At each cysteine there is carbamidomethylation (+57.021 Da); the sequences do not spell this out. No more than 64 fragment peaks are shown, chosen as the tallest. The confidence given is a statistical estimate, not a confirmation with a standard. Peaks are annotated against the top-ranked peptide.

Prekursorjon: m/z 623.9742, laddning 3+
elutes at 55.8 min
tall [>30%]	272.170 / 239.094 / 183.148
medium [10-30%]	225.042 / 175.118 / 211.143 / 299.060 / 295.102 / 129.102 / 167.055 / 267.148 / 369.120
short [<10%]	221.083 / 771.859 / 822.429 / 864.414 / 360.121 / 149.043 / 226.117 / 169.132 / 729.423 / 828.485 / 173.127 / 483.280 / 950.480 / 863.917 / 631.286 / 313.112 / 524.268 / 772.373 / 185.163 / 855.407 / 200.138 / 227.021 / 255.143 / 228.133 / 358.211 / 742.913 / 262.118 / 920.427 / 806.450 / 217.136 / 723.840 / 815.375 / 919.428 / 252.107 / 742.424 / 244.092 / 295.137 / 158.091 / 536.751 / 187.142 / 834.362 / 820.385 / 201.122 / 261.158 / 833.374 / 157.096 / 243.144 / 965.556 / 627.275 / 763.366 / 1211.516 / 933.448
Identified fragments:
| m/z | ion |
|---|---|
| 158.09 | y1-NH3 |
| 175.12 | y1 |
| 183.15 | a2 |
| 211.14 | b2 |
| 255.14 | y2-NH3 |
| 272.17 | y2 |
| 358.21 | int(PIF) |
| 360.12 | int(PM(+15.99)D) |
| 631.29 | y5 |
| 815.38 | y7-H2O |
| 833.37 | y7 |
Peptide call: LPIFLDNHSTTPM(+15.99)DPR [0.90]
Modified residues: oxidation on M13; Formula: C82H128N22O26S; Theoretical neutral mass: 1868.9091 Da; Precursor error: -4.4 ppm; Cleavages seen: 5 of 15; From protein: Cysteine desulfurase IscS (iscS, A0A0K2GIC1); Taxon: Nitrospira moscoviensis; Neutral mass: 1868.901 Da

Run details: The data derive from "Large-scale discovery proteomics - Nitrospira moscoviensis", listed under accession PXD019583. Species sampled: Nitrospira moscoviensis. The sample: run type: fraction series; strain: M-1; genome: NZ_CP011801.1; material: cells; medium: NOB mineral salts medium with nitrite; setting: membrane bioreactor, steady state; extract: soluble protein fraction, high pH reversed-phase fractionated; fraction: high pH fraction 6. Proteolysis was carried out with trypsin. The peptides were measured on Q Exactive.